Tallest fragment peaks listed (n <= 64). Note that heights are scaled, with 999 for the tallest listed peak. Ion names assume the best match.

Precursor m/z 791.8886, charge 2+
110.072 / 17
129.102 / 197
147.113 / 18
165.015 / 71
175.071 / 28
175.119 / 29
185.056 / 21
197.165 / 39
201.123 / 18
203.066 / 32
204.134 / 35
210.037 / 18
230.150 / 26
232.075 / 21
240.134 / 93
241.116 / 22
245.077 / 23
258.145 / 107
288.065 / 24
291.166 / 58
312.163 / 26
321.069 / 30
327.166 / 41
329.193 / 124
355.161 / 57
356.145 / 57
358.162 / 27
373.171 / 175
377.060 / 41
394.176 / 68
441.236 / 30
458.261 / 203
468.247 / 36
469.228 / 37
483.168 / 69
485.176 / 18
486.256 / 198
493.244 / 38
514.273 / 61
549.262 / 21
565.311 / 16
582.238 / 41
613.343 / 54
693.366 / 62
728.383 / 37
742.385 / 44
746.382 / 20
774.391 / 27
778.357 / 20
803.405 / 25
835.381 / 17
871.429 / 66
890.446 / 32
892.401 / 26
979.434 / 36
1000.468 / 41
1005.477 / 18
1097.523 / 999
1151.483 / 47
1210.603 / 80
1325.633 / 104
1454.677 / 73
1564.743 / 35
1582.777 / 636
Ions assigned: 1097.52: y(10) | 1582.78: prec | 458.26: a(4) | 486.26: b(4) | 373.17: b(3) | 329.19: y(3) | 258.15: b(2) | 1325.63: y(12) | 240.13: b(2)-H2O | 1210.60: y(11) | 1454.68: y(13) | 871.43: y(8) | 514.27: y(5) | 356.15: b(3)-NH3 | 355.16: b(3)-H2O | 613.34: y(6) | 742.39: y(7) | 1000.47: y(9) | 469.23: b(4)-NH3 | 468.25: b(4)-H2O | 175.12: y(1) | 358.16: int(EDI) | 312.16: y(3)-NH3 | 230.15: a(2) | 245.08: int(ED) | 241.12: b(2)-NH3 | 549.26: y(10)^2
Match: KEDIPEEEVGQPGR (prob. 0.99)
PTMs: none
Theoretical neutral mass: 1581.7635 Da
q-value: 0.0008
Organism: Mus musculus
Observed mass: 1581.763 Da

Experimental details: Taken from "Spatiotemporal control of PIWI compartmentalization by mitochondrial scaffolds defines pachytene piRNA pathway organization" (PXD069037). The sample was obtained from Mus musculus. Sample conditions: material: testis; genotype: wild type; time: adult; extract: immunoprecipitate. Protein digestion was performed with trypsin. Spectra were acquired on Q Exactive. Processing: isotope clusters collapsed and converted to charge 1; other peaks left as measured.